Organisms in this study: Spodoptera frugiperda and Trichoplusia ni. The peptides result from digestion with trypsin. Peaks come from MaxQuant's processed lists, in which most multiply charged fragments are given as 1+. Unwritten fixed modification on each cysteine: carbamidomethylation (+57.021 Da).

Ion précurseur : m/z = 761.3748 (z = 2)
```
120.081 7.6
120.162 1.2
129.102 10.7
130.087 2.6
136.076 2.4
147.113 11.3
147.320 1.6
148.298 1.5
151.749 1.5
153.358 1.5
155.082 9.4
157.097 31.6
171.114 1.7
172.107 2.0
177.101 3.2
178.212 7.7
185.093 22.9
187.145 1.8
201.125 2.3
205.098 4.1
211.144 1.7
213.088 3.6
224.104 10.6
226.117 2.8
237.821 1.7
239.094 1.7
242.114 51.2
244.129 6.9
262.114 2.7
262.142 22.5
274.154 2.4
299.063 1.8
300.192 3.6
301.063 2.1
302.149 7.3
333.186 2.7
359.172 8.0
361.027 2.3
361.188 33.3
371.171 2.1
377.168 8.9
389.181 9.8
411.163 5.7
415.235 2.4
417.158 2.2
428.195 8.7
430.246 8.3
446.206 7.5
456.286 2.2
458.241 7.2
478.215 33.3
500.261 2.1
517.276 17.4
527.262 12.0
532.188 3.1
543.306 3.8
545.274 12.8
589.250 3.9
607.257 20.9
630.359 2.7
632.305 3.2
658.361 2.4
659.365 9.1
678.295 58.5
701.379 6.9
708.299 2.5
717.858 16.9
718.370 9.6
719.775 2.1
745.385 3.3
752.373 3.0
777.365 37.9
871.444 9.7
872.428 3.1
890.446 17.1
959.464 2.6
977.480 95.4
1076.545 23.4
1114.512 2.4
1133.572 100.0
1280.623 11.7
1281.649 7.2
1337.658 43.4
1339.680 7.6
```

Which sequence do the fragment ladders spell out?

Precursor (2+) at m/z 761.3748: neutral mass 1520.735 Da.

In the y series, reading runs from the C-terminus and begins at water plus a proton (19.018):
y1 147.113: +128.095 = K
y2 262.142: +115.029 = D
y3 377.168: +115.026 = D
y4 478.215: +101.047 = T
y5 607.257: +129.042 = E
y6 678.295: +71.038 = A
y7 777.365: +99.070 = V
y8 890.446: +113.081 = L/I
y9 977.480: +87.034 = S
y10 1076.545: +99.065 = V
y11 1133.572: +57.027 = G
y12 1280.623: +147.051 = F
y13 1337.658: +57.035 = G
What remains between the final y ion and the whole peptide (MH+)? 184.08 = possibly P + S (order not shown)

b ions read from the N-terminal end; the starting point is a proton (1.007):
b2 185.093: +184.086 = possibly P + S (order not shown)
b3 242.114: +57.021 = G
b4 389.181: +147.067 = F
b5 446.206: +57.025 = G
b6 545.274: +99.068 = V
b7 632.305: +87.031 = S
b8 745.385: +113.080 = L/I

What the steps support is [184.086]GFGVSLVAETDDK; they leave the rest open. Each L may be isoleucine.

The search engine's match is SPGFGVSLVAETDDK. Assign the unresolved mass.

184.086 = SP (calculated 184.085)
Whole peptide: calculated 1520.736 Da, measured 1520.735.

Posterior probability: 0.99
Ions assigned:
y1+ +K 147.113
y2+ +D 262.142
y3+ +D 377.168
y4+ +T 478.215
y5+ +E 607.257
y6+ +A 678.295
y7+ +V 777.365
y8+ +L 890.446
y9+ +S 977.480
y10+ +V 1076.545
y11+ +G 1133.572
y12+ +F 1280.623
y13+ +G 1337.658
y14++ +P 717.858
b2+ +SP 185.093
b3+ +G 242.114
b4+ +F 389.181
b5+ +G 446.206
b6+ +V 545.274
b7+ +S 632.305
b8+ +L 745.385
y1-H2O+ 129.102
y1-NH3+ 130.087
y2-H2O+ 244.129
y5-H2O+ 589.250
y8-H2O+ 872.428
y9-H2O+ 959.464
b3-H2O+ 224.104
b4-H2O+ 371.171
b5-H2O+ 428.195
b6-H2O+ 527.262
a2+ 157.097
a4+ 361.188
a6+ 517.276
p-H2O++ 752.373
PG internal 155.082
VA internal 171.114
GF-CO internal 177.101
SL internal 201.125
GF internal 205.098
VSL internal 300.192
PGF internal 302.149
PGFG internal 359.172
PGFGV internal 458.241
imm(F) 120.081